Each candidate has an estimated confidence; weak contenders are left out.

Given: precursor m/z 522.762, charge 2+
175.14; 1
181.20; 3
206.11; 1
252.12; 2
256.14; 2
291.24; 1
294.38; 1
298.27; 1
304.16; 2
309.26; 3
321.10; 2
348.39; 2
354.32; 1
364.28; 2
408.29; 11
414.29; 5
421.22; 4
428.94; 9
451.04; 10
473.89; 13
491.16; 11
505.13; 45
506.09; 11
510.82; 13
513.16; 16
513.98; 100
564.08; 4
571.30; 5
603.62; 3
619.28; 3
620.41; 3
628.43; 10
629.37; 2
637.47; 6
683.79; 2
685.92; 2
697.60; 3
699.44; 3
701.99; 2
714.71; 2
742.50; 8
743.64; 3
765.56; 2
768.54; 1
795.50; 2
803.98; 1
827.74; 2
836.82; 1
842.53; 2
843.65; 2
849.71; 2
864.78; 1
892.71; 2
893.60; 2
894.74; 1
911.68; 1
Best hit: GSGTNGYVQR(+6)
Posterior probability: 99%
Modifications: a heavy SILAC label on R10
Chemical formula: C36[13C]6H67N15O16
Calculated mass: 1043.5092 Da
Share of listed intensity explained: 46%
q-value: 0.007
Source protein: Serine/arginine repetitive matrix protein 2 (SRRM2, Q9UQ35)
Protein's organism: Homo sapiens
Residues the ladder does not order: G1-S2, G3-T4
Marked peaks: {"y1": 181.20, "y2": 309.26, "y3": 408.29, "y8++": 451.04, "parent-H2O++": 513.98, "y4": 571.30, "b7-H2O": 619.28, "y5": 628.43, "y5 isotope": 629.37, "b7": 637.47, "y6": 742.50, "y6 isotope": 743.64}

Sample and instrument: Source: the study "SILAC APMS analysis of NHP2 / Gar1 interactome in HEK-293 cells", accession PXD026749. This one is from Homo sapiens. Conditions of this sample: strain: HEK293 Flp-In T-REx; material: GFP-Trap immunoprecipitate from whole-cell extract; treatment: doxycycline induction of GFP-tagged bait; time: 3 h induction; extract: SDS-PAGE gel slices, in-gel trypsin digest; mixed silac conditions: parental control cells (light), GFP-NHP2 (medium), GFP-GAR1 (heavy). Peptides were produced with trypsin as the protease. These spectra were measured on LTQ Orbitrap Elite. Fragments were measured at unit resolution, so match them within 0.5 m/z.